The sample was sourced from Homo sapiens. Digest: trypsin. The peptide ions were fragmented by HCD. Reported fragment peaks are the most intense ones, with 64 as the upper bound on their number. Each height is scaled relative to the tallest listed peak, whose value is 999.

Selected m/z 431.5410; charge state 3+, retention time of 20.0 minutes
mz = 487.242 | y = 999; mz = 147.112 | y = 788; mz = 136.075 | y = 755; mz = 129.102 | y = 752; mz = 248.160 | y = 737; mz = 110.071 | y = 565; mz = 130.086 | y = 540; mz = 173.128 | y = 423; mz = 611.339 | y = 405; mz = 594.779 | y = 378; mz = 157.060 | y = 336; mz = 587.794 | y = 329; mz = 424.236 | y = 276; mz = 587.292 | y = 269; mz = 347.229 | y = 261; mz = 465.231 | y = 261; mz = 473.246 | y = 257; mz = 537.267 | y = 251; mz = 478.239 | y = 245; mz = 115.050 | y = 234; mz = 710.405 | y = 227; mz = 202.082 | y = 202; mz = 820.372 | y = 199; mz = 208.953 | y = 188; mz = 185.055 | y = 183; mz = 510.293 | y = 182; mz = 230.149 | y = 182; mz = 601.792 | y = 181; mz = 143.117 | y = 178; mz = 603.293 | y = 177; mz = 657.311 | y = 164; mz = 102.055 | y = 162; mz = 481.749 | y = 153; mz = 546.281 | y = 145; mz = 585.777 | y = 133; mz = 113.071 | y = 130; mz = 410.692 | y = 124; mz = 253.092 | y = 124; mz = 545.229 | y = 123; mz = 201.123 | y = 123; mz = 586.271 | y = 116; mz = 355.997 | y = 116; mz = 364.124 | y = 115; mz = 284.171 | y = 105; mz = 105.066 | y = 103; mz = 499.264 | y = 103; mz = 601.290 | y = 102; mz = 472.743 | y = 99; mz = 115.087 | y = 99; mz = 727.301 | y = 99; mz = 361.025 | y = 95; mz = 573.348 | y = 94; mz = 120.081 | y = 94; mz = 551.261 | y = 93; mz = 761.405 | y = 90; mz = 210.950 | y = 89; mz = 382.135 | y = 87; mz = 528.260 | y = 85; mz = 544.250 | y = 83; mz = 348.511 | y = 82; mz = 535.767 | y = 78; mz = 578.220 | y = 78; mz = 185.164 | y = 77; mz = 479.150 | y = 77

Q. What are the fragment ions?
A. y1 147.11 | imm. Y 136.08 | y1-H2O 129.10 | y2 248.16 | imm. H 110.07 | y1-NH3 130.09 | int VT-CO 173.13 | y5 611.34 | y10-NH3++ 594.78 | y7++ 424.24 | y3 347.23 | int TYVT 465.23 | y9-H2O++ 537.27 | y6 710.41 | b2 202.08 | b2-NH3 185.06 | y4 510.29 | y2-H2O 230.15 | y10++ 603.29 | imm. E 102.06 | y8++ 481.75 | int DH 253.09 | int VT 201.12 | int EDH-H2O 364.12 | y8-H2O++ 472.74 | int EDH 382.14

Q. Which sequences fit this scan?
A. SNEDHVTYVTK (very strong, 99%)

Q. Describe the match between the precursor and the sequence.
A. Since the calculated m/z is 431.5421, the error works out to -2.5 ppm.

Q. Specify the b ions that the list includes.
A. b2.

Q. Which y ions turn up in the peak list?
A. y1, y2, y3, y4, y5, y6, y7, y8 and y10.